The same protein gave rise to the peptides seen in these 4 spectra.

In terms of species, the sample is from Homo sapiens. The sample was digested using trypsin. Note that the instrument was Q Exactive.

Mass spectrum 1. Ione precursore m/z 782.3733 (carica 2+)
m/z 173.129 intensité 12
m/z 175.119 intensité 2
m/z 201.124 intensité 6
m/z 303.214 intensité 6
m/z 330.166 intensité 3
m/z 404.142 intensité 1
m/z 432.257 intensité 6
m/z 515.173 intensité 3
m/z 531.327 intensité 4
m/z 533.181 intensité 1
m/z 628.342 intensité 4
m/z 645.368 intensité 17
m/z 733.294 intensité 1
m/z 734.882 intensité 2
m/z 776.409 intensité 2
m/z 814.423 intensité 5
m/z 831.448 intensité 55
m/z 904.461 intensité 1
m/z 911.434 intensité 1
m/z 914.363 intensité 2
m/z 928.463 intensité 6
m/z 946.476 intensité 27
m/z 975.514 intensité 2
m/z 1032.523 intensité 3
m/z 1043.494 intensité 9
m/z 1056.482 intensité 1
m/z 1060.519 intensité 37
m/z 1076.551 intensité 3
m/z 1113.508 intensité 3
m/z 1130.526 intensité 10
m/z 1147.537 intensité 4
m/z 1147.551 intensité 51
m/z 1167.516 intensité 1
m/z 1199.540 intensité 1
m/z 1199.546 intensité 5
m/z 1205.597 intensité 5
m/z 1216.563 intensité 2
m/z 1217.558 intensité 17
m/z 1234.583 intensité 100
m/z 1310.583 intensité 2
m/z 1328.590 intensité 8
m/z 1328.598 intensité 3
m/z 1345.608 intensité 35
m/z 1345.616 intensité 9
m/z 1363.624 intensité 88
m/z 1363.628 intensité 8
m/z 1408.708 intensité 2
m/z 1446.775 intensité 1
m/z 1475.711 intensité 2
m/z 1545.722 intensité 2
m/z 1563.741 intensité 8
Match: SIESSNDWNVEKR
ID confidence: near certain
Other candidates: none
Peak labels:
ion	m/z
y1	175.119
y2	303.214
y3	432.257
y4	531.327
y5	645.368
y6	831.448
y7	946.476
y8	1060.519
y9	1147.551
y10	1234.583
y11	1363.624
b2	201.124
b3	330.166
b7	733.294
y5-NH3	628.342
y6-NH3	814.423
y7-H2O	928.463
y8-NH3	1043.494
y9-NH3	1130.526
y10-H2O	1216.563
y10-NH3	1217.558
y11-H2O	1345.616
a2	173.129
precursor	1563.741
int. SSND	404.142

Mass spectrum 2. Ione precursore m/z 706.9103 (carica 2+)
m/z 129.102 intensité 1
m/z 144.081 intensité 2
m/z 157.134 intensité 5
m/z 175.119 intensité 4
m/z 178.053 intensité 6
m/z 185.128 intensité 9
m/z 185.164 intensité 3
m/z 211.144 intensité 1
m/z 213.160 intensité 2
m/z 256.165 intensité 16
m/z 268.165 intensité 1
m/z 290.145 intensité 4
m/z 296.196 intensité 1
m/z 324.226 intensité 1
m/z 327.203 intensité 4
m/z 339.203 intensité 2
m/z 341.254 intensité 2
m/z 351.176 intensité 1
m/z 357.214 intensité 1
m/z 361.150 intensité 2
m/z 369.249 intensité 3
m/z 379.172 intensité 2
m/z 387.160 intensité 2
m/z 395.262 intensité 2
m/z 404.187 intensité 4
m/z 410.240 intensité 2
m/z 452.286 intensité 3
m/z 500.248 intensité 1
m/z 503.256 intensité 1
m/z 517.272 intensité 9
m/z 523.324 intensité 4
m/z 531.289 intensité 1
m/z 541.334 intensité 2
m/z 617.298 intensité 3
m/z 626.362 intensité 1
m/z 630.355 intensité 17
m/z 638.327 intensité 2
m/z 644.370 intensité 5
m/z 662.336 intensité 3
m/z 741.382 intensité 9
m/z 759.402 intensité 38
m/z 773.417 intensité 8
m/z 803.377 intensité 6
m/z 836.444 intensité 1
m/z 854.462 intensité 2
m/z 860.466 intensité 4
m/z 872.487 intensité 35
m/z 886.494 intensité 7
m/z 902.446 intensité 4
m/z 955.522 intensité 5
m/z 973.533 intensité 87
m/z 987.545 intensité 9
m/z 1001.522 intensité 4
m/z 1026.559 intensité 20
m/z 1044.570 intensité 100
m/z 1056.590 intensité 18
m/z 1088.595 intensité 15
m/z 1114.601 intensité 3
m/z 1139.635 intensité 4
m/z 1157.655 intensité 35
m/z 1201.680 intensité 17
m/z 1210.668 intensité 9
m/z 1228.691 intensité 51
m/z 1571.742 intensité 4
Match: AIALATLQ[+0.9840]IINDR
ID confidence: near certain
Other candidates: none
Peak labels:
ion	m/z
y1	175.119
y2	290.145
y3	404.187
y4	517.272
y5	630.355
y6	759.402
y7	872.487
y8	973.533
y9	1044.570
y10	1157.655
y11	1228.691
b2	185.128
b3	256.165
b4	369.249
b6	541.334
y3-NH3	387.160
y4-NH3	500.248
y6-H2O	741.382
y7-H2O	854.462
y8-H2O	955.522
y9-H2O	1026.559
y10-H2O	1139.635
y11-H2O	1210.668
b6-H2O	523.324
a2	157.134
a4	341.254
int. ALAT	357.214

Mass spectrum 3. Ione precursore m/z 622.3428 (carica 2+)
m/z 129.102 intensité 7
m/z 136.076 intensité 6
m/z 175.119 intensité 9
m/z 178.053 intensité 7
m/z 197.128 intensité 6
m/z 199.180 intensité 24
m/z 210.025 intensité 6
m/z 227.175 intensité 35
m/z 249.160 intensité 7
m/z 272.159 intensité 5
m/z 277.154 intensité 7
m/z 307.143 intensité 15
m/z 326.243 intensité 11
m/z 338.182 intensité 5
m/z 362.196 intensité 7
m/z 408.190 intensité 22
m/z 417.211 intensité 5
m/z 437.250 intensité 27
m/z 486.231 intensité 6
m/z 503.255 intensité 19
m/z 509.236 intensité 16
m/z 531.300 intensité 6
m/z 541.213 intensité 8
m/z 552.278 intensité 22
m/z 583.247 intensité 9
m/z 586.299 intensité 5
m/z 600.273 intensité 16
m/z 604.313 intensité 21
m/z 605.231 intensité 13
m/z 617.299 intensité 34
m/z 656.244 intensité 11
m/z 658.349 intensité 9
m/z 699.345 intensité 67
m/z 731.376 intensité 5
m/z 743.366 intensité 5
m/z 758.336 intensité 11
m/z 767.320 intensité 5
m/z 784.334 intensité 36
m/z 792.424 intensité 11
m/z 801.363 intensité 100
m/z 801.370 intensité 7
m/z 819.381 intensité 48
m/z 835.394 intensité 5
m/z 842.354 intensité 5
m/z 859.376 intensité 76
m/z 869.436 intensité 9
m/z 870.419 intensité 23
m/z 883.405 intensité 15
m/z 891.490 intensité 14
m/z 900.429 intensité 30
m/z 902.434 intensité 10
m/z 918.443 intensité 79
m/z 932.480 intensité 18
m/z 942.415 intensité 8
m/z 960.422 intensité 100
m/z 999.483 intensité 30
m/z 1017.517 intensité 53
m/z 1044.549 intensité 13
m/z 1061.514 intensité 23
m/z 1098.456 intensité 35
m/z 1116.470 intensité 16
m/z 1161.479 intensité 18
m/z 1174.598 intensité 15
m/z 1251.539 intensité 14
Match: LLVVW[+15.9949]NNQNK
ID confidence: very likely
Other candidates: none
Peak labels:
ion	m/z
y4	503.255
y5	617.299
y6	819.381
y7	918.443
y8	1017.517
b2	227.175
b3	326.243
y1-H2O	129.102
y4-NH3	486.231
y5-NH3	600.273
a2	199.180

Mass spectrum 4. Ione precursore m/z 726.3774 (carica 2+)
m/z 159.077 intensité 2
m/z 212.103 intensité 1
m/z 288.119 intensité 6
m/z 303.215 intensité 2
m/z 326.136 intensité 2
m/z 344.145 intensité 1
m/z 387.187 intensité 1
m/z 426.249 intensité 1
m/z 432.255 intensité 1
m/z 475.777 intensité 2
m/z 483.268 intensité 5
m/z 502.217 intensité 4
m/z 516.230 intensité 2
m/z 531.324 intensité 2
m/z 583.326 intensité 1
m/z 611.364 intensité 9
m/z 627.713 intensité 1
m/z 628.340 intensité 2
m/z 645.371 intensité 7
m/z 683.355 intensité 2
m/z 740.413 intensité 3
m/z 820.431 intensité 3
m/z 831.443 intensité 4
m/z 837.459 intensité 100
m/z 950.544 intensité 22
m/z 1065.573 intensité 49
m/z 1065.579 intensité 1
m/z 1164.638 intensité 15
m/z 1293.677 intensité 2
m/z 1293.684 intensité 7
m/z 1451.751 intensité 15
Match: SAEVDLPEKGPGPR
ID confidence: near certain
Other candidates: none
Peak labels:
ion	m/z
y4	426.249
y5	483.268
y6	611.364
y7	740.413
y8	837.459
y9	950.544
y9++	475.777
y10	1065.573
y11	1164.638
y12	1293.677
b2	159.077
b3	288.119
b4	387.187
b5	502.217
y8-NH3	820.431
precursor	1451.751
int. GPG	212.103
int. EVD-H2O	326.136
int. EVD	344.145

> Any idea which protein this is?
Exostosin-2 (EXT2, Q93063).

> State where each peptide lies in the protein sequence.
SIESSNDWNVEKR (49-61), SAEVDLPEKGPGPR (237-250), AIALATLQIINDR (405-417), LLVVWNNQNK (485-494).

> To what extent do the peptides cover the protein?
7% (50 of 718 residues).